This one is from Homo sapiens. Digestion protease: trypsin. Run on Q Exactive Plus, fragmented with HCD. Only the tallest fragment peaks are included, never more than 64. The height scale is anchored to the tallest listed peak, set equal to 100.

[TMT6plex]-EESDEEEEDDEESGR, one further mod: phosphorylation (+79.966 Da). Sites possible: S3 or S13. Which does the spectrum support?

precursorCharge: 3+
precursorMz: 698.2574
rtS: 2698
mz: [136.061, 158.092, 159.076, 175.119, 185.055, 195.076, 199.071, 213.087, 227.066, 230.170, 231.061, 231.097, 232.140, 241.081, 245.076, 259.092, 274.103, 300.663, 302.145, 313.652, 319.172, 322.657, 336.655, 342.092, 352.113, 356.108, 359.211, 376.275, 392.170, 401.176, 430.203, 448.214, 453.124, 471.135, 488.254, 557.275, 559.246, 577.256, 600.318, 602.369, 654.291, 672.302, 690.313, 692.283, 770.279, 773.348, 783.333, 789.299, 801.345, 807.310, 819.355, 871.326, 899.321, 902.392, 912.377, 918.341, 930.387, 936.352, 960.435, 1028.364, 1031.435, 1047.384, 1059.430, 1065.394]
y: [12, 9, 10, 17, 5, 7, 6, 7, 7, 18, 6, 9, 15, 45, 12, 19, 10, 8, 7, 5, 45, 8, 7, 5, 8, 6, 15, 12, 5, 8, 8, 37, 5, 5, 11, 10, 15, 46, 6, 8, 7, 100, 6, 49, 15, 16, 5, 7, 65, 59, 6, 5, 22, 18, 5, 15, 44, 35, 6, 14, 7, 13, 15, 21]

The site is S3, and the peptide is written [TMT6plex]-EES[Phospho]DEEEEDDEESGR. The fragment evidence, y5 at 577.256, y6 at 692.283 and y7 at 807.310, agrees with S3 but not with S13.

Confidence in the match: 99%
Marked peaks: 672.302 (b4-98), 801.345 (b5-98), 807.310 (y7), 692.283 (y6), 577.256 (y5), 241.081 (internal-EE-18), 319.172 (y3), 930.387 (b6-98), 448.214 (y4), 936.352 (y8), 899.321 (b5), 1065.394 (y9), 259.092 (internal-EE), 230.170 (tag ion), 175.119 (y1), 359.211 (b1), 918.341 (y8-18), 232.140 (y2), 559.246 (y5-18), 770.279 (b4), 1059.430 (b7-98), 1028.364 (b6), 1047.384 (y9-18), 245.076 (internal-DE), 488.254 (b2), 274.103 (internal-ESG), 557.275 (b3-98), 158.092 (y1-17), 231.097 (internal-EE-28), 430.203 (y4-18), 789.299 (y7-18), 302.145 (y3-17), 227.066 (internal-DE-18), 231.061 (internal-DD), 871.326 (a5)